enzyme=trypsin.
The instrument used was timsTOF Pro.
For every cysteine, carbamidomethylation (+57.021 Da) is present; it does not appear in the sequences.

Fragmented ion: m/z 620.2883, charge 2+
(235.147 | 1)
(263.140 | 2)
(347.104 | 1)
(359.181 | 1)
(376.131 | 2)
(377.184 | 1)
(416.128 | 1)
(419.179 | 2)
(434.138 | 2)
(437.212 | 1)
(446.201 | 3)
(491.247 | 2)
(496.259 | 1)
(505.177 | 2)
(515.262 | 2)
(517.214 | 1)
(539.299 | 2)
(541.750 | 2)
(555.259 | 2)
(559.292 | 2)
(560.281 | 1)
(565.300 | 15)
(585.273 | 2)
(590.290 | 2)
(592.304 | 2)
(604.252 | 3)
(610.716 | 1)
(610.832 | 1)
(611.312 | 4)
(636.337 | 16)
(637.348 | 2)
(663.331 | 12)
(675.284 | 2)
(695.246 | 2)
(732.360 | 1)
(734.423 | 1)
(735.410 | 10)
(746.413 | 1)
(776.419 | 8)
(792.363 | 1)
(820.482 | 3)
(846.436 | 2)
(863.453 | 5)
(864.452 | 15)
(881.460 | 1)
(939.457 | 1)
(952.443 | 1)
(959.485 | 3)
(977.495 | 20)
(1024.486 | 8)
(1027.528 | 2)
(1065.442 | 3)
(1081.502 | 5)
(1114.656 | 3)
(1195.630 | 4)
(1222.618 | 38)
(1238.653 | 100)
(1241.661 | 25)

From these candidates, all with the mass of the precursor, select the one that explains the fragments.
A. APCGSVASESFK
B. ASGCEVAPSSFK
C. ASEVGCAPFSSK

Answer: B
Matched b and y ions stand at 0 for A, 9 for B and 5 for C.

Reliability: very high, 99%
Fragment assignments: 347.104 (GCE internal) | 376.131 (b4) | 434.138 (SGCE internal) | 505.177 (b5) | 565.300 (y5) | 604.252 (b6) | 636.337 (y6) | 675.284 (b7) | 735.410 (y7) | 846.436 (y8-H2O) | 864.452 (y8) | 1024.486 (y9) | 1081.502 (y10)